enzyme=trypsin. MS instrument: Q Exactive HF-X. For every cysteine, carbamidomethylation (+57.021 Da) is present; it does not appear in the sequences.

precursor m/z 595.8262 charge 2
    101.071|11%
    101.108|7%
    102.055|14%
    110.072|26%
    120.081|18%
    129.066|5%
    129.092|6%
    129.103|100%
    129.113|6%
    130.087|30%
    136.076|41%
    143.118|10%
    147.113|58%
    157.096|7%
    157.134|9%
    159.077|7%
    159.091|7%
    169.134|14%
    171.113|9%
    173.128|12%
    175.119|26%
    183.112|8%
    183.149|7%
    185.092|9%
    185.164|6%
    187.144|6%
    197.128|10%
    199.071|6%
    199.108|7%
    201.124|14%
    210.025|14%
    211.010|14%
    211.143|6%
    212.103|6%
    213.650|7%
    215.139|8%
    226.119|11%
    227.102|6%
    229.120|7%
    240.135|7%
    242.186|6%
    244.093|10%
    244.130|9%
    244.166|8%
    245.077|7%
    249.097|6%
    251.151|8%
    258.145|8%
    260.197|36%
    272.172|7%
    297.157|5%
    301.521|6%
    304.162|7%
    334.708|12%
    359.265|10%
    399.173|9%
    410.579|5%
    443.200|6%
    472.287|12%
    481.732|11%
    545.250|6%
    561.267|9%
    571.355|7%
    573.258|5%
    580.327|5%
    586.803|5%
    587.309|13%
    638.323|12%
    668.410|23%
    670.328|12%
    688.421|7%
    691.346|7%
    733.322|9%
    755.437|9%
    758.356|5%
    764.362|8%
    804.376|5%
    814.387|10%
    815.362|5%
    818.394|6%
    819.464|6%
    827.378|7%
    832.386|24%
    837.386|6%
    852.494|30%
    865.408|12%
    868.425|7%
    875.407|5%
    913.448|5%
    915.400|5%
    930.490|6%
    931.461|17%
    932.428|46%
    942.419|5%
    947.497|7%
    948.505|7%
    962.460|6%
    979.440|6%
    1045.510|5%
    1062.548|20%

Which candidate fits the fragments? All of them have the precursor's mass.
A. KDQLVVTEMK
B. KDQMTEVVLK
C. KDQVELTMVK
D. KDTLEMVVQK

Option B.

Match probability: 0.99
Annotation:
- y1-H2O, 129.103
- y1, 147.113
- y2, 260.197
- y1-NH3, 130.087
- b7, 832.386
- y9, 1062.548
- b8, 931.461
- immonium E, 102.055
- prec-NH3^2, 587.309
- immonium Q, 101.071
- b2-H2O, 226.119
- y3, 359.265
- b6, 733.322
- b2, 244.130
- y6, 688.421
- a1, 101.108
- y7, 819.464
- y2-H2O, 242.186
- b2-NH3, 227.102
- y8-NH3, 930.490
- b7-NH3, 815.362
- y9-NH3, 1045.510
- b8-H2O, 913.448